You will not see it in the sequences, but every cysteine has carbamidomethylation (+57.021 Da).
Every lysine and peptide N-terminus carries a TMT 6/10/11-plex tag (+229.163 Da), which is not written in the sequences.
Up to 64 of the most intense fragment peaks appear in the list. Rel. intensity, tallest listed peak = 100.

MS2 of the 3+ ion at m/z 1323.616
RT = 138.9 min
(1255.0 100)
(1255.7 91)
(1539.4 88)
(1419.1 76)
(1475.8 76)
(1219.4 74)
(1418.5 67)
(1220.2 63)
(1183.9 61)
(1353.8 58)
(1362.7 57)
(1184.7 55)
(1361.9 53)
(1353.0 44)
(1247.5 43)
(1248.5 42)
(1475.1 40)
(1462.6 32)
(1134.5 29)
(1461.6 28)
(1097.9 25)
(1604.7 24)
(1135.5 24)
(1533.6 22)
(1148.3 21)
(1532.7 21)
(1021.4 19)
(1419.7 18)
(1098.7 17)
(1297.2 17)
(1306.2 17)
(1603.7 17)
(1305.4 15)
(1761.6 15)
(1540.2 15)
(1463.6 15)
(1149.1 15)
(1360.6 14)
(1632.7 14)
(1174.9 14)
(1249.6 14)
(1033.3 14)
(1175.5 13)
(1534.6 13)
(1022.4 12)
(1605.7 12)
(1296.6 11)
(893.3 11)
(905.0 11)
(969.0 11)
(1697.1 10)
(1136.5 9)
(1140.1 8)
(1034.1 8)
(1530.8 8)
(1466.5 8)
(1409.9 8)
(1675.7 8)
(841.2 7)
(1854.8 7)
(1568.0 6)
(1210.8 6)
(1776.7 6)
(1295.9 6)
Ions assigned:
y8	893.3
y9	1021.4
y10	1134.5
y11	1247.5
y12	1360.6
y13	1461.6
y14	1532.7
y15	1603.7
b15^2	1033.3
b16^2	1097.9
b17^2	1148.3
b18^2	1183.9
b19^2	1219.4
b20^2	1255.0
b21^2	1305.4
b22^2	1361.9
b23^2	1418.5
b24^2	1475.1
b11-H2O	1533.6
b21-H2O^2	1295.9
y9 M+1	1022.4
y10 M+1	1135.5
y11 M+1	1248.5
y13 M+1	1462.6
b11-H2O M+1	1534.6
Possible sequences:
1. AACEQLHQQQQQQQEETAAATLLLQGEEEGEED: high
Modifications: only the fixed ones | Calculated monoisotopic mass: 3967.8181 Da | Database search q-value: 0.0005 | Taxon: Homo sapiens | Neutral mass: 3967.826 Da

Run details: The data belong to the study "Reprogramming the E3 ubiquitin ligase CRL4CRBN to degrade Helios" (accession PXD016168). Origin (species): Homo sapiens. Sample details: run type: fraction series; strain: Jurkat; material: cells; health: T-cell acute lymphoblastic leukemia cell line; time: 4 hours; tmt channels: vehicle (DMSO) x3, ALV1 1 µM, ALV2 1 µM; fraction: 2. For digestion, trypsin was used. Setup: Orbitrap Fusion Lumos, CID. Fragment m/z values are accurate only to about 0.5.